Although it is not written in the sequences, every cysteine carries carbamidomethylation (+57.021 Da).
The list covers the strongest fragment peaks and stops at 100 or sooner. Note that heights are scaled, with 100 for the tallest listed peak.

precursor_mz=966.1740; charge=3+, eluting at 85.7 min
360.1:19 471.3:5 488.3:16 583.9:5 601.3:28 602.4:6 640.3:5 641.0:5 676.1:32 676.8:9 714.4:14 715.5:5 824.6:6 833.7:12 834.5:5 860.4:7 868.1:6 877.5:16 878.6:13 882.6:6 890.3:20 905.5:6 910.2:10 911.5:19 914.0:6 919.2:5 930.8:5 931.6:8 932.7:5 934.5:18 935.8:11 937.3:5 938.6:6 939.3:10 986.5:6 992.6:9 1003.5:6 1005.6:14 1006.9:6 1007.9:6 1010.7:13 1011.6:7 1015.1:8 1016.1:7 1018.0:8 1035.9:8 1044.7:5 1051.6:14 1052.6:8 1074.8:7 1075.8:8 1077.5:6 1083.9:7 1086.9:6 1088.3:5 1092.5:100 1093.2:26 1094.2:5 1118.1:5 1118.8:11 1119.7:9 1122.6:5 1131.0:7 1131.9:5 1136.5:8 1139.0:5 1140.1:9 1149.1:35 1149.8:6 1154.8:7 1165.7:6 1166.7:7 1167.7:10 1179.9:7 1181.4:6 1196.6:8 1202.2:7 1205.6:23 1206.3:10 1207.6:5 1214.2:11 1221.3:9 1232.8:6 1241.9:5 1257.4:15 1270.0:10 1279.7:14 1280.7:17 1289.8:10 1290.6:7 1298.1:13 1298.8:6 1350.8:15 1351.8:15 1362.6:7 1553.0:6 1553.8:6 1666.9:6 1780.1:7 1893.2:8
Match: (pyro)-QAAAQEERLADLASDLLLQYLLQGGAR 0.99
Modified residues: cyclisation to pyroglutamate on the N-terminus; Monoisotopic mass: 2895.5090 Da; Explained intensity: 42%; Bonds covered: 13 of 26; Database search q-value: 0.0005; Order not fixed by the main ion series: Q1-A10, S14-L16, G25-R27
Marked peaks: 360.1 = y4, 488.3 = y5, 601.3 = y6, 714.4 = y7, 877.5 = y8, 1005.6 = y9, 1118.8 = y10, 1051.6 = b10, 1166.7 = b11, 583.9 = b11++, 1279.7 = b12, 640.3 = b12++, 1350.8 = b13, 676.1 = b13++, 833.7 = b16++, 890.3 = b17++, 1010.7 = b19++, 1092.5 = b20++, 1205.6 = b22++, 1298.1 = b24++, 471.3 = y5-NH3, 602.4 = y6 M+1, 715.5 = y7 M+1, 1052.6 = b10 M+1, 1119.7 = y10 M+1, 1351.8 = b13 M+1

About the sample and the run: Organisms in this study: Mus musculus and Rattus norvegicus. Sample conditions: material: brain membrane fraction; treatment: affinity purification with anti-RTN4R; method: Orbitrap Elite, CID top10. Proteolysis: trypsin. Fragment masses are of low resolution, good to about 0.5 m/z.